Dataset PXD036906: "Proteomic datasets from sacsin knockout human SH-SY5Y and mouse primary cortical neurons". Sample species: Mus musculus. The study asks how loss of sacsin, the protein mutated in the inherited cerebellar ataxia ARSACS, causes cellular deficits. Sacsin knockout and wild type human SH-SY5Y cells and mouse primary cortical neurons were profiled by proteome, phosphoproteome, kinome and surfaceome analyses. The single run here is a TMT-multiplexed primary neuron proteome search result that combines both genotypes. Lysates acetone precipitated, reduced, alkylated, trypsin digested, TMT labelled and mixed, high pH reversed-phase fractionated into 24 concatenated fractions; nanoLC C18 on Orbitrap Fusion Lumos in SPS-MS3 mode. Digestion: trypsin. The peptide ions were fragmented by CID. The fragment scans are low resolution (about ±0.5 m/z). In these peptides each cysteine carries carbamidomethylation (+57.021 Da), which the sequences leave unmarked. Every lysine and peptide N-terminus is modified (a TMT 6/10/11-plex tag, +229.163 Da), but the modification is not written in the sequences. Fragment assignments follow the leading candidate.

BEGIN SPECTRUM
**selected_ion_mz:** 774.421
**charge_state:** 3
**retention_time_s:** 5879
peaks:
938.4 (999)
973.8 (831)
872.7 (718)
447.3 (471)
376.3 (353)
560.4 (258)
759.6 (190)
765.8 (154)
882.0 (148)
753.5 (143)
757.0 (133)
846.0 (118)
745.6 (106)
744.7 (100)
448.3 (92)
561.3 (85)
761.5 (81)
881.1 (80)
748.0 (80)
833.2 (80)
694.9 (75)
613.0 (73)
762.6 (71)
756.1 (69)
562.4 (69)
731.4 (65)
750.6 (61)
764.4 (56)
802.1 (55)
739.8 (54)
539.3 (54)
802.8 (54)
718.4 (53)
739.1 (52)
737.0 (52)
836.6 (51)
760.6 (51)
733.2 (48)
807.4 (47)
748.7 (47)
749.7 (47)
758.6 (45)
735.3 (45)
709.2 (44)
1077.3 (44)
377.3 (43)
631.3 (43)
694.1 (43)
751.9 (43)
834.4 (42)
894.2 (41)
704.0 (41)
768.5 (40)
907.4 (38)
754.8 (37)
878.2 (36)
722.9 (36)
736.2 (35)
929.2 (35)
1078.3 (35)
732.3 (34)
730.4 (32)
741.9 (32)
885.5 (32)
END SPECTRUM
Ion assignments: 376.3 = y1, 447.3 = y2, 560.4 = y3, 631.3 = y4, 718.4 = y5, 744.7 = b12^2, 846.0 = b14^2, 938.4 = b16^2, 973.8 = b17^2, 872.7 = b15-18^2, 377.3 = y1+i, 448.3 = y2+i, 561.3 = y3+i
Proposed peptides:
1) SSSGVLSMVFYTDSAIAK (good)
Mods: only the fixed ones; Formula: C98[13C]8H171N21[15N]2O32S; Calculated mass: 2320.2390 Da; Intensity explained: 57%; Bond coverage: 6 of 17; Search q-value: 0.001; Source protein: Neuropilin-1 (Nrp1, P97333); Residues: 238-255; Precursor neutral mass: 2320.241 Da; Order taken from the database: S1-T12